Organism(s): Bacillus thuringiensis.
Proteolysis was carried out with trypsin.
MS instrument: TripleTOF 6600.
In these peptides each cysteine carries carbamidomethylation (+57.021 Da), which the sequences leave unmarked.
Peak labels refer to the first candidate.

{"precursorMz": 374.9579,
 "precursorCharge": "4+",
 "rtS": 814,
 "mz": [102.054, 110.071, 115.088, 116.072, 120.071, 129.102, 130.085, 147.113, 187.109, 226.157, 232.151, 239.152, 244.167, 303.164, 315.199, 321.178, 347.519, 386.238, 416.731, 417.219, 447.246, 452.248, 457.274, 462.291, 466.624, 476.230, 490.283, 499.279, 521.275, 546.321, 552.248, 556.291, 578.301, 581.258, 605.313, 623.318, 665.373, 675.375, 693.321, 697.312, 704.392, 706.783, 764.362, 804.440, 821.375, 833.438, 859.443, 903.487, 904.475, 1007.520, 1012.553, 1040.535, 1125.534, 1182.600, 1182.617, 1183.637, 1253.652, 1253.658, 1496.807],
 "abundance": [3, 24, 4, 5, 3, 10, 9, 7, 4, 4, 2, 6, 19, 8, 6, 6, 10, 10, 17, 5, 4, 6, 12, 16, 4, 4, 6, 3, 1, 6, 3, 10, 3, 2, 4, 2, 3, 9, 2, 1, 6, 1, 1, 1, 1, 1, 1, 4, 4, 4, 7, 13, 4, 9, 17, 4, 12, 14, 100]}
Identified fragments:
110.071	imm H
129.102	y1-H2O
130.085	y1-NH3
147.113	y1
226.157	y2-H2O
239.152	b2-NH3
244.167	y2
303.164	b5++
315.199	y3
347.519	b9+++
386.238	y4
416.731	b7++
452.248	b8++
457.274	y5
462.291	a4
490.283	b4
556.291	b10++
605.313	b5
665.373	y7
704.392	b6
903.487	b8
1007.520	y10
1040.535	b9
1182.617	b11
1253.652	b12
1496.807	p
Suggested sequence: VRPHDVQAHAAAPK
ID confidence: confident
Not ruled out: none
Modified residues: none; Molecular formula: C65H105N23O18; Calculated monoisotopic mass: 1495.8008 Da; Precursor error: +1.1 ppm; Intensity explained: 73%